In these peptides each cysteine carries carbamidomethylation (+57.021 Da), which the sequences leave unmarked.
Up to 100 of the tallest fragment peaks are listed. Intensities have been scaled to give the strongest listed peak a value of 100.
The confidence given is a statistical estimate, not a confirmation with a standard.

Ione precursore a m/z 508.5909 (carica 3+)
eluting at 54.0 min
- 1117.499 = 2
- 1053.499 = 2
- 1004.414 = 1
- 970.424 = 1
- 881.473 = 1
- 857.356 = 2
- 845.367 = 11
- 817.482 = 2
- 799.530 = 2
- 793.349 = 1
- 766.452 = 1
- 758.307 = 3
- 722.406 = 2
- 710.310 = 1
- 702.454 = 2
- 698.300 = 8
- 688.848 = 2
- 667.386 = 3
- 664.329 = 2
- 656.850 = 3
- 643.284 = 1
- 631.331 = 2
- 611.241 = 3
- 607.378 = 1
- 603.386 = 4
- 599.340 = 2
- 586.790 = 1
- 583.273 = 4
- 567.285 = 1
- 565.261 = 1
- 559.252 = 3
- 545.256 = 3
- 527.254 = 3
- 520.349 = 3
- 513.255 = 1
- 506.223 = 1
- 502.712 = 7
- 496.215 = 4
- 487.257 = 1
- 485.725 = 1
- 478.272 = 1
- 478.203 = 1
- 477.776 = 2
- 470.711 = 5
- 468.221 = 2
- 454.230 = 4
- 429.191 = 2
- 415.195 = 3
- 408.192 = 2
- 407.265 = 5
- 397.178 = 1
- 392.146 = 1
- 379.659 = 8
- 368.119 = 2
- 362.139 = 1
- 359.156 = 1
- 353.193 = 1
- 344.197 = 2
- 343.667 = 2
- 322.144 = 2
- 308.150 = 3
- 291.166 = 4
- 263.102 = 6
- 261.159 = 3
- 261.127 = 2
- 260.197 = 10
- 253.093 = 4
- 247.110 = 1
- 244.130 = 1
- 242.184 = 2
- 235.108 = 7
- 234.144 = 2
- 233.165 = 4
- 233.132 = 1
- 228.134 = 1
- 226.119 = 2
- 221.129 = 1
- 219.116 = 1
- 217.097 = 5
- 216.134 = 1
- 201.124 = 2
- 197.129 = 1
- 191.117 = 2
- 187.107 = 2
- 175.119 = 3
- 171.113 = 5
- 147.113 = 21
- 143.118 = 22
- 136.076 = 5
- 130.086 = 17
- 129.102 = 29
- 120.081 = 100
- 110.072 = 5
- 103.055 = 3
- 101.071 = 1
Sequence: FDKDHDVM[+15.9949]LFLK (99%)
Precursor error: +1.2 ppm
Intensity explained: 67%
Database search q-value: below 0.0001
Measured neutral mass: 1522.751 Da
Identified fragments: {"147.113": "y1", "260.197": "y2", "407.265": "y3", "520.349": "y4", "667.386": "y5", "766.452": "y6", "881.473": "y7", "567.285": "y9^2", "631.331": "y10^2", "688.848": "y11^2", "263.102": "b2", "506.223": "b4", "643.284": "b5", "322.144": "b5^2", "758.307": "b6", "379.659": "b6^2", "429.191": "b7^2", "1004.414": "b8", "502.712": "b8^2", "1117.499": "b9", "559.252": "b9^2", "129.102": "y1-H2O", "130.086": "y1-NH3", "242.184": "y2-H2O", "603.386": "y5-CH4SO", "702.454": "y6-CH4SO", "817.482": "y7-CH4SO", "656.850": "y11-CH4SO^2", "1053.499": "b9-CH4SO", "235.108": "a2", "487.257": "parent-CH4SO^3", "216.134": "DK-CO internal", "219.116": "VM[+15.9949]-CO internal", "233.132": "M[+15.9949]L-CO internal", "233.165": "LF-CO internal", "244.130": "DK internal", "247.110": "VM[+15.9949] internal", "253.093": "DH internal", "261.127": "M[+15.9949]L internal", "261.159": "LF internal", "359.156": "DKD internal", "362.139": "DVM[+15.9949] internal", "368.119": "DHD internal", "408.192": "M[+15.9949]LF internal", "496.215": "DKDH internal", "110.072": "immonium H", "120.081": "immonium F"}

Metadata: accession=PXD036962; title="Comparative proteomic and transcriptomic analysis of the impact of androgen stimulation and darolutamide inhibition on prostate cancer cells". organism=Homo sapiens. Conditions of this sample: strain: VCaP; material: prostate cancer cell line. The proteins were cleaved with trypsin. Spectra were recorded on Q Exactive Plus using HCD fragmentation.